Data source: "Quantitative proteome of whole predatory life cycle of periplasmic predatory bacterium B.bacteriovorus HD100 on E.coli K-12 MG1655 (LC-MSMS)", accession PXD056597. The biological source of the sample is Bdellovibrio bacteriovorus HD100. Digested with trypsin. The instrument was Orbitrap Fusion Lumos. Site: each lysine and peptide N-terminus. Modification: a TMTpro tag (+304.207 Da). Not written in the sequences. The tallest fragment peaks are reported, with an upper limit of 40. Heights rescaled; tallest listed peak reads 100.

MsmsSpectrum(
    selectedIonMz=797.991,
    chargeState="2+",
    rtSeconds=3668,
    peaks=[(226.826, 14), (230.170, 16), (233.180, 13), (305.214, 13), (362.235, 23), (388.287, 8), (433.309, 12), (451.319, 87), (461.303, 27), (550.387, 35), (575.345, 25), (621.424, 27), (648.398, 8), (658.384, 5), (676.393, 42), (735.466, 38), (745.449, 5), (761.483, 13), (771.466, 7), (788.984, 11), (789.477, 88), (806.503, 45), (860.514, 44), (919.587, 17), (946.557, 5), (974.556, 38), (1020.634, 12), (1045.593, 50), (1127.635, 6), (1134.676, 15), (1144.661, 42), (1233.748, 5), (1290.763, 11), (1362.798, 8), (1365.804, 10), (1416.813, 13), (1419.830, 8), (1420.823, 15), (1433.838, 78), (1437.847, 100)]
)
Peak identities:
451.319 y1
550.387 y2
621.424 y3
735.466 y4
806.503 y5
919.587 y6
1020.634 y7
1134.676 y8
1233.748 y9
362.235 b1
461.303 b2
575.345 b3
676.393 b4
789.477 b5
860.514 b6
974.556 b7
1045.593 b8
1144.661 b9
658.384 b4-H2O
771.466 b5-H2O
1127.635 b9-NH3
433.309 a2
648.398 a4
761.483 a5
946.557 a7
788.984 parent-H2O++
305.214 whole tag
What it could be:
1. GVNTLANAVK (high)
Elemental formula: C58[13C]14H125N15[15N]4O20
Calculated mass: 1593.9699 Da
Explained intensity: 71%
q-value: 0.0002
From protein: Chaperonin GroEL (groEL, Q6MRI1)
Species: Bdellovibrio bacteriovorus
Precursor neutral mass: 1593.967 Da
Order not shown by the fragments: none